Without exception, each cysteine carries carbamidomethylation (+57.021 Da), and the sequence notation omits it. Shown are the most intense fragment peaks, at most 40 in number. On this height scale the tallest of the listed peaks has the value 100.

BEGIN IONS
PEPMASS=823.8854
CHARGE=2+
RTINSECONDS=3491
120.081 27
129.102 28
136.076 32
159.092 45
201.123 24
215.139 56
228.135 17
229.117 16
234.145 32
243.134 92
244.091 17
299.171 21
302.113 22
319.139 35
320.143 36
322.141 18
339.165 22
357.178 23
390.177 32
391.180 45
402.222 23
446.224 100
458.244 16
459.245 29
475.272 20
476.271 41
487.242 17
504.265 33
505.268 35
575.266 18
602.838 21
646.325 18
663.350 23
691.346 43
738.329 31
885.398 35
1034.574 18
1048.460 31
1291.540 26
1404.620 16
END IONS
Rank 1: LEIDQYFYEPDSK
Certainty: near certain, 99%
Mods: none | Precursor error: +3.1 ppm | Share of listed intensity explained: 49% | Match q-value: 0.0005 | Protein: glutathione transferase (PSYICH_LOCUS2082, A0A9P0G5E1) | Protein positions: 121-133 | Organism: Psylliodes chrysocephalus | Observed mass: 1645.756 Da
Peak identities: {"234.15": "y2", "446.22": "y4", "575.27": "y5", "738.33": "y6", "885.40": "y7", "1048.46": "y8", "1291.54": "y10", "1404.62": "y11", "243.13": "b2", "129.10": "y1-H2O", "215.14": "a2", "201.12": "int(ID-CO)", "229.12": "int(ID)", "244.09": "int(DQ)", "357.18": "int(IDQ)", "120.08": "imm(F)", "136.08": "imm(Y)"}

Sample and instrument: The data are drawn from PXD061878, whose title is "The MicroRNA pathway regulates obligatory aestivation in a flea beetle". Sample from Psylliodes chrysocephalus. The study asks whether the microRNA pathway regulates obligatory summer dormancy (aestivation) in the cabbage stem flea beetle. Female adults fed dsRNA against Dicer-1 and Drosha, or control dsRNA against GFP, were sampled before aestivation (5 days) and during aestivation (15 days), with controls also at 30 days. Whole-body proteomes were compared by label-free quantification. The sample: material: whole body, adult females (pool of 4). The proteins had been digested by trypsin. Instrument: Q Exactive (fragmentation by HCD).